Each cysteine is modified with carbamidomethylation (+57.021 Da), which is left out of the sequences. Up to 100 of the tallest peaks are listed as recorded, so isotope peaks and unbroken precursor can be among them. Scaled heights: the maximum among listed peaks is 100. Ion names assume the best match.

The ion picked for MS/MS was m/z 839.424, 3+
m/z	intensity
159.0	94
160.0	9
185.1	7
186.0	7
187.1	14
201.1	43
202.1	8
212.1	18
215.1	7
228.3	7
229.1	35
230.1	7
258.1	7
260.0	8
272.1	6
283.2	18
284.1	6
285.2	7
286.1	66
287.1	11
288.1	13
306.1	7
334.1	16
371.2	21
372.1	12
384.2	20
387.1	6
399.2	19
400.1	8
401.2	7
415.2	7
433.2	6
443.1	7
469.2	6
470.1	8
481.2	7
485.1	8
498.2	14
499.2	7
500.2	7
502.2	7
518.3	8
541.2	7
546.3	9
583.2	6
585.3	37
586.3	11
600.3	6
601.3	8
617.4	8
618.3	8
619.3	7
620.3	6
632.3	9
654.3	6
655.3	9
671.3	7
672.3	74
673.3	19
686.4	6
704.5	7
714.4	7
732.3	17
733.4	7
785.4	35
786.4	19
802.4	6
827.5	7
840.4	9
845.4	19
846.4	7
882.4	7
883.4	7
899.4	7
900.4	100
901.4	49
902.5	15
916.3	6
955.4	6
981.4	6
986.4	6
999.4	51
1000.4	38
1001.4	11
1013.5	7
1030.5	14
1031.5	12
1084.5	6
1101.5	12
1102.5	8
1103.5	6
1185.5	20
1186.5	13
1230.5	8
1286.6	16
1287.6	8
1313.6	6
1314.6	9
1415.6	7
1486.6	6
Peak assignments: y2 +GK(+8) = 212.1, y3 +A = 283.2, y4 +T = 384.2, y5 +N = 498.2, y6 +S = 585.3, y7 +S = 672.3, y8 +I = 785.4, y9 +D = 900.4, y10 +V = 999.4, y10 2+ = 500.2, y11 +W = 1185.5, y12 +T = 1286.6, y13 +E = 1415.6, y14 +A = 1486.6, b2 +DL = 229.1, b3 +G = 286.1, b4 +I = 399.2, b5 +F = 546.3, b6 +W = 732.3, b7 +L = 845.4, b9 +NA = 1030.5, b10 +A = 1101.5, b11 +E = 1230.5, y7-H2O = 654.3, y7-NH3 = 655.3, y9-H2O = 882.4, y9-NH3 = 883.4, y10-H2O = 981.4, b6-H2O = 714.4, b9-NH3 = 1013.5, b10-NH3 = 1084.5, b12-H2O = 1313.6, b12-NH3 = 1314.6, a2 = 201.1, a3 = 258.1, a4 = 371.2, a5 = 518.3, Imm-W = 159.0, y6 M+1 = 586.3, y7 M+1 = 673.3, b6 M+1 = 733.4, y8 M+1 = 786.4, b7 M+1 = 846.4, y9 M+1 = 901.4, y10 M+1 = 1000.4, b10 M+1 = 1102.5, y11 M+1 = 1186.5, y12 M+1 = 1287.6
Proposed peptide: DLGIFWLNAAETWVDISSNTAGK(+8)
Reliability: firm
Other possibilities: none in contention
Mods: a heavy SILAC label on K23 | Molecular formula: C108[13C]6H170N26[15N]2O36 | Theoretical neutral mass: 2515.2475 Da | Bonds covered: 19 of 22 | Source protein: Neutral alpha-glucosidase AB (GANAB, Q14697) | Location: 310-332 | Organism: Homo sapiens

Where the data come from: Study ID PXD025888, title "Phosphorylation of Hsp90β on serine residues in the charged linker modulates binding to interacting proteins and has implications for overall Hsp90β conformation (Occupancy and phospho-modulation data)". Derived from Homo sapiens. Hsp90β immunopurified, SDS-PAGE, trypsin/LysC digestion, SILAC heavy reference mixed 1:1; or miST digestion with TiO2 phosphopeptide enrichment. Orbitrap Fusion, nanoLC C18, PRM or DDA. Acquisition was done on Orbitrap Fusion. Fragment masses are of low resolution, good to about 0.5 m/z.